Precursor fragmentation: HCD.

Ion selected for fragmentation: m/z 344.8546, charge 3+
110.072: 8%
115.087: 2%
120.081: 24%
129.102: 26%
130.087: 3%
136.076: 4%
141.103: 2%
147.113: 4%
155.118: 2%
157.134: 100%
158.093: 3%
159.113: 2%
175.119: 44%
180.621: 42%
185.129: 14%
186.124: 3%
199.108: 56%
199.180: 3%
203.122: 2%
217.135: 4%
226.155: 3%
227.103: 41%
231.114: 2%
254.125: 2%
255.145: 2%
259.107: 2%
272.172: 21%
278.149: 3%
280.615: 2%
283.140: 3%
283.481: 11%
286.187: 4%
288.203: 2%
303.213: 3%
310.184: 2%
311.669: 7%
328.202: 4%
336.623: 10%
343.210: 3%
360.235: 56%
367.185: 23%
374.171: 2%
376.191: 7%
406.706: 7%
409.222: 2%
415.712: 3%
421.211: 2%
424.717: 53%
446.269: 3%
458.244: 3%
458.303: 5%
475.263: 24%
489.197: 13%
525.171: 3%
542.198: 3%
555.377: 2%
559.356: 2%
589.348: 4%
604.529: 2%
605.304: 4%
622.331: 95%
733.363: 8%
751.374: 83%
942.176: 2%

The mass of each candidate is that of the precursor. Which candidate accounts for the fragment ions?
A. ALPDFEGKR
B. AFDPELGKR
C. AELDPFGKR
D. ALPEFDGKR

Candidate D: ALPEFDGKR.

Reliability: confident
Peak annotations:
  157.134 a2
  622.331 y5
  751.374 y6
  199.108 internal-PE-CO
  360.235 y3
  424.717 y7^2
  175.119 y1
  180.621 y3^2
  227.103 internal-PE
  475.263 y4
  120.081 immonium F
  367.185 y6-H2O^2
  185.129 b2
  489.197 internal-PEFD
  283.481 y7^3
  733.363 y6-H2O
  376.191 y6^2
  311.669 y5^2
  286.187 y2-NH3
  605.304 y5-NH3
  303.213 y2
  186.124 internal-GK
  343.210 y3-NH3
  158.093 y1-NH3
  415.712 y7-H2O^2
  421.211 b8-NH3^2
  374.171 internal-PEF